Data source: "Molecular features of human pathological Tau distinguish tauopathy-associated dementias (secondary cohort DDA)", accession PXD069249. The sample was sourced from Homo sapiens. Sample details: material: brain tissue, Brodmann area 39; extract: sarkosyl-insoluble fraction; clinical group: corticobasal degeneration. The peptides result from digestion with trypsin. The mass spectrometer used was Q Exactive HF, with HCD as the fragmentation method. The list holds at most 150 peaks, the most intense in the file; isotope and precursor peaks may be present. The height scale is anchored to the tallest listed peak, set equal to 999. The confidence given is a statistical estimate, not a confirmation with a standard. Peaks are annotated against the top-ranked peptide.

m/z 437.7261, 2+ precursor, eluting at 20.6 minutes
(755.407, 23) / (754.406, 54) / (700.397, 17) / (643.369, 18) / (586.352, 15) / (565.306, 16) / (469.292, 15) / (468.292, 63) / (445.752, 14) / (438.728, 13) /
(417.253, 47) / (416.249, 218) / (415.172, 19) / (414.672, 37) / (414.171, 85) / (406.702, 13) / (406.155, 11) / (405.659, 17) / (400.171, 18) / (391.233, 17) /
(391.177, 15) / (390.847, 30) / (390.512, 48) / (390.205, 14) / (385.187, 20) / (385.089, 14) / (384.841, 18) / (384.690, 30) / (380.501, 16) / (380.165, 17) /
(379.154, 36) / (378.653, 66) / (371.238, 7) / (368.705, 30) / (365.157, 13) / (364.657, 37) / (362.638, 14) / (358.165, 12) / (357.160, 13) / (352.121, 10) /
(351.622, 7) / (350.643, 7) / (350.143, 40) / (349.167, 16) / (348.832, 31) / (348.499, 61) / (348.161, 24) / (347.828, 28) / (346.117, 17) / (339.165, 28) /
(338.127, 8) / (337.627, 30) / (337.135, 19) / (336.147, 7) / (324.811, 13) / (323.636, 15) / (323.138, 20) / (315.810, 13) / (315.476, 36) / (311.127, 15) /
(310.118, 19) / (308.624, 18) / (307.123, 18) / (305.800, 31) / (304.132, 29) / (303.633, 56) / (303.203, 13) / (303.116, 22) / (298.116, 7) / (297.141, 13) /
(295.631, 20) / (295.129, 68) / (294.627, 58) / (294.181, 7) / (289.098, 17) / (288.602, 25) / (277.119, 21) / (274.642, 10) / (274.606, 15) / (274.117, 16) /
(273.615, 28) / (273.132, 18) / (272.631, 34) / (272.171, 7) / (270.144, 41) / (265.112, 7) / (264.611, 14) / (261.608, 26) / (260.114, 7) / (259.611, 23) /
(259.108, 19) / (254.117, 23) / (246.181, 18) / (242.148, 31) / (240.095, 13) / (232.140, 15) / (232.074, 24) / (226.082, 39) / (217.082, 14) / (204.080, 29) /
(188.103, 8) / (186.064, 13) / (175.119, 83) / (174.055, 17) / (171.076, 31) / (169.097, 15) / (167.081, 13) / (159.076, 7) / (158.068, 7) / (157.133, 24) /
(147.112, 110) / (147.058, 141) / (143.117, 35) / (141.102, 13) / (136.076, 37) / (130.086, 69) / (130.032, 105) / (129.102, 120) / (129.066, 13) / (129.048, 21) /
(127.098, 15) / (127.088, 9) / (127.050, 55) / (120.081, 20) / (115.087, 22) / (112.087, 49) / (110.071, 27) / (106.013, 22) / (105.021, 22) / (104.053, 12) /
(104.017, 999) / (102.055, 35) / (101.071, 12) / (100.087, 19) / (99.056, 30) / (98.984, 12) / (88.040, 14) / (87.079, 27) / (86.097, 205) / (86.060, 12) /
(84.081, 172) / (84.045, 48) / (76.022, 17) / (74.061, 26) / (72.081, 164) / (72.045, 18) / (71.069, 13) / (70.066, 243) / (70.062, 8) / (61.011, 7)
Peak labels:
mz,ion
147.112,y1
246.181,y2
303.203,y3
416.249,y4
586.352,y6
643.369,y7
700.397,y8
232.074,b2
289.098,b3
346.117,b4
129.102,y1-H2O
130.086,y1-NH3
147.058,a1
204.080,a2
270.144,internal P(ox)GV
70.066,immonium P
72.081,immonium V
84.081,immonium K-NH3
86.097,immonium L/I
71.069,immonium P isotope
417.253,y4 isotope
Peptide call: C(pam)GGGLP(ox)GVK
Estimated probability: 75%
Precursor neutral mass: 873.438 Da